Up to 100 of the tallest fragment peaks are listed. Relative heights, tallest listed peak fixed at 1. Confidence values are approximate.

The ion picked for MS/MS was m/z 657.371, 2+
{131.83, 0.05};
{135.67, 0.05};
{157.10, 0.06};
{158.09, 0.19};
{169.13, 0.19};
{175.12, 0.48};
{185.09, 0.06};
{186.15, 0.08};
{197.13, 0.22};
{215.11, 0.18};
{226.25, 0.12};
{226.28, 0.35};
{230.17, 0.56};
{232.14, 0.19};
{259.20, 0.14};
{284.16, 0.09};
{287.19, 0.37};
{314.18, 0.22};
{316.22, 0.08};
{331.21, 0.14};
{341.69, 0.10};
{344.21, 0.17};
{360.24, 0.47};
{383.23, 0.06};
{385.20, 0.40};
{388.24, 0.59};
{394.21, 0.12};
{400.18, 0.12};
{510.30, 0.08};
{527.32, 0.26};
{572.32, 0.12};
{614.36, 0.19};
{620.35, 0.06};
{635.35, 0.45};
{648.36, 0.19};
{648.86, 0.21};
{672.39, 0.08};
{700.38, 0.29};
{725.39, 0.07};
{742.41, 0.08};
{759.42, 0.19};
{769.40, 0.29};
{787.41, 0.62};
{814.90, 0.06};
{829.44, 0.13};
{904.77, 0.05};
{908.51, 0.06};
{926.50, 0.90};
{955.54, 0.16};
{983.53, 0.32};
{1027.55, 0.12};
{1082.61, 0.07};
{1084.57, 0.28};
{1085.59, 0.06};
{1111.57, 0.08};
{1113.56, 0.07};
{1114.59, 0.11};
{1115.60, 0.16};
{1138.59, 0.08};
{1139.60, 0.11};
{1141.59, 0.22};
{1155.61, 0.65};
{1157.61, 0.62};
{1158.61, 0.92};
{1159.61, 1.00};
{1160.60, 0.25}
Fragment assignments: {"int(VG)": 157.10, "y1-NH3+": 158.09, "int(PV-CO)": 169.13, "y1+": 175.12, "int(PS)": 185.09, "int(PV)": 197.13, "y2-NH3+": 215.11, "intact tag": 230.17, "y2+": 232.14, "a1+": 259.20, "int(SPV)": 284.16, "b1+": 287.19, "y3-NH3+": 314.18, "y3+": 331.21, "a2+": 360.24, "int(SPVV)": 383.23, "b2+": 388.24, "int(PSQS)": 400.18, "y5-NH3+": 510.30, "y5+": 527.32, "b4+": 572.32, "y6+": 614.36, "parent-H2O++": 648.36, "parent-NH3++": 648.86, "b5+": 700.38, "y7-NH3+": 725.39, "y7+": 742.41, "a6+": 759.42, "b6-H2O+": 769.40, "b6+": 787.41, "y8+": 829.44, "y9+": 926.50, "b8+": 983.53, "y10+": 1027.55, "b9+": 1082.61, "b10+": 1139.60}
Suggested sequence: [+229.1629]-GTPSQSPVVGR
Match probability: 99%
Close rivals: none in contention
Modifications: a TMT 6/10/11-plex tag on the N-terminus; Calculated monoisotopic mass: 1312.7302 Da; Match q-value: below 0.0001; Protein: Arf-GAP domain and FG repeat-containing protein 1 (AGFG1, P52594)

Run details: The biological source of the sample is Homo sapiens. Conditions of this sample: strain: SaOS-2; material: osteosarcoma cells; tmt mix: MST4 overexpression and empty vector control, three replicates each. Cleaved with trypsin. Which instrument and fragmentation? Orbitrap Fusion and HCD.